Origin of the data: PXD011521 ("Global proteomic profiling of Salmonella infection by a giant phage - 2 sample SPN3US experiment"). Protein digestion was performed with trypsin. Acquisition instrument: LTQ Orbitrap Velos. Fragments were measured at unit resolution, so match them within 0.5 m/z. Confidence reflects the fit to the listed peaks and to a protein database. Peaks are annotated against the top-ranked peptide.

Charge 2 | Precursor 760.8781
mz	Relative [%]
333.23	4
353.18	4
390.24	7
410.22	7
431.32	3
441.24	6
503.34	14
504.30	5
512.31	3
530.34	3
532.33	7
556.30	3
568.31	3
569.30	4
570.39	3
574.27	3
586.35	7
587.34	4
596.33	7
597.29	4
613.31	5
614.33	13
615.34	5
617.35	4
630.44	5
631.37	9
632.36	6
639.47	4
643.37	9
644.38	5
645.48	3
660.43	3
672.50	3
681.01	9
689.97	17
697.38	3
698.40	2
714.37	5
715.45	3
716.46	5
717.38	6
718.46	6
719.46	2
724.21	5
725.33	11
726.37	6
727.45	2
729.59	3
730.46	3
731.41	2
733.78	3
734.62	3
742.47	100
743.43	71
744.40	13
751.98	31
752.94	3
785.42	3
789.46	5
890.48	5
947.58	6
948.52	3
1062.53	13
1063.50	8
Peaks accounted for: 532.33 -> y6+; 718.46 -> y8+ +SV; 789.46 -> y9+ +A; 947.58 -> y11+ +GT; 1062.53 -> y12+ +N(+0.98); 689.97 -> y16++; 725.33 -> y17++ +A; 574.27 -> b7+; 681.01 -> y16-H2O++; 441.24 -> b6-H2O+; 556.30 -> b7-H2O+; 714.37 -> b9-H2O+; 785.42 -> b10-H2O+; 614.33 -> b8-NH3+ or y7-NH3+; 631.37 -> y7+ or b8+; 751.98 -> precursor-H2O++; 719.46 -> y8+ 13C; 948.52 -> y11+ 13C; 1063.50 -> y12+ 13C
Match: AATGGTN(+0.98)GTASVTGGAVK
Estimated confidence: almost certain
Also possible: none
Mods: deamidation on N7; Error: -4.1 ppm; Order taken from the database: T3-T6, G8-T9, S11-V12, T13-K18